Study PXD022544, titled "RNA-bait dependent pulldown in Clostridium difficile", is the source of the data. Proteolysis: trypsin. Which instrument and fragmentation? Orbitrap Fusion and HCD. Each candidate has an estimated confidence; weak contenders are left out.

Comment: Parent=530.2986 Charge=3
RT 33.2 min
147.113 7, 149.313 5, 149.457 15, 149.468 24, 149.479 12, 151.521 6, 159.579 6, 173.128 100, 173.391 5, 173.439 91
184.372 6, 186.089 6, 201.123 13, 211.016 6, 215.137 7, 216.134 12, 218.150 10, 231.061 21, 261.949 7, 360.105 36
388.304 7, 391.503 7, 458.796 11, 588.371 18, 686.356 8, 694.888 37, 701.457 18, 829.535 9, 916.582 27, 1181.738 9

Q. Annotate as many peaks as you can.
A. 147.113 = y1 +K, 218.150 = y2 +A, 588.371 = y6, 701.457 = y7 +I, 916.582 = y9 +SK, 458.796 = y9++, 694.888 = y13++, 201.123 = b2 +SI, 173.128 = a2, 216.134 = internal SK, 231.061 = internal DD, 360.105 = internal DDE

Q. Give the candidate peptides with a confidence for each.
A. {"SIDDEISKIGLSLAK": "99%"}

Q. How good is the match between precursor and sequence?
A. Calculation gives m/z 530.2979, hence an error of +1.3 ppm.

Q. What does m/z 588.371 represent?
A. The ion observed at m/z 588.371 is y6. It represents the last 6 residues (GLSLAK), charge 1+.